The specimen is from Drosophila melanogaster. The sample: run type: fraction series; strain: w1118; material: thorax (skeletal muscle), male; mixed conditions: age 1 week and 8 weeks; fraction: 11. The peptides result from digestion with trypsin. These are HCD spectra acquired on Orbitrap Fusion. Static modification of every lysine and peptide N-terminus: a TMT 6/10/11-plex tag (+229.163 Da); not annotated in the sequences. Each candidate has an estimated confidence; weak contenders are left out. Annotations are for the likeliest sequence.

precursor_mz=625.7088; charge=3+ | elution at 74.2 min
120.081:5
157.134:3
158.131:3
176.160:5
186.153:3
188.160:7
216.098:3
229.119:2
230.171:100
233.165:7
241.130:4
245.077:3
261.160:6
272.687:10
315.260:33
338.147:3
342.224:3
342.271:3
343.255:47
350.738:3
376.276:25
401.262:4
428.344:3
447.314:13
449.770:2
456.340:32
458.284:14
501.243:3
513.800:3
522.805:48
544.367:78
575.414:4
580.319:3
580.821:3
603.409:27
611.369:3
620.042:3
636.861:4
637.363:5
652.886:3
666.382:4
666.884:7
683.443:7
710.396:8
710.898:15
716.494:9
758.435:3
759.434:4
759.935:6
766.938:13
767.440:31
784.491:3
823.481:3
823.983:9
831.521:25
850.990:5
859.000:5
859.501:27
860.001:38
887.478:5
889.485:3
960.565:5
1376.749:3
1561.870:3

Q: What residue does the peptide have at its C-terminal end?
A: Residue: lysine (K).

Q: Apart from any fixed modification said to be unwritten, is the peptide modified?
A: No modifications to list.

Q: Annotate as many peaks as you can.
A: {"y1 +K": 376.28, "y2 +A": 447.31, "y3 +P": 544.37, "y3++": 272.69, "y4++ +R": 350.74, "y5++ +T": 401.26, "y6++ +N": 458.28, "y7++ +E": 522.81, "y8++ +D": 580.32, "y9++ +L": 636.86, "y10++ +F": 710.40, "y11++ +L": 766.94, "b1 +I": 343.26, "b2 +L": 456.34, "b3 +F": 603.41, "b4 +L": 716.49, "b5 +D": 831.52, "b6 +E": 960.57, "b9++ +NTR": 666.38, "y4-NH3": 683.44, "y4-NH3++": 342.22, "y5-NH3": 784.49, "y6-NH3++": 449.77, "y7-H2O++": 513.80, "a1": 315.26, "a2": 428.34, "a3": 575.41, "int(NT)": 216.10, "int(LD)": 229.12, "int(LF-CO)": 233.17, "int(DE)": 245.08, "int(LF)": 261.16, "int(ENTR)": 501.24, "imm F": 120.08, "tag ion": 230.17, "y8++ 13C": 580.82, "y9++ 13C": 637.36}

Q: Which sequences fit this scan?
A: ILFLDENTRPAK (99%)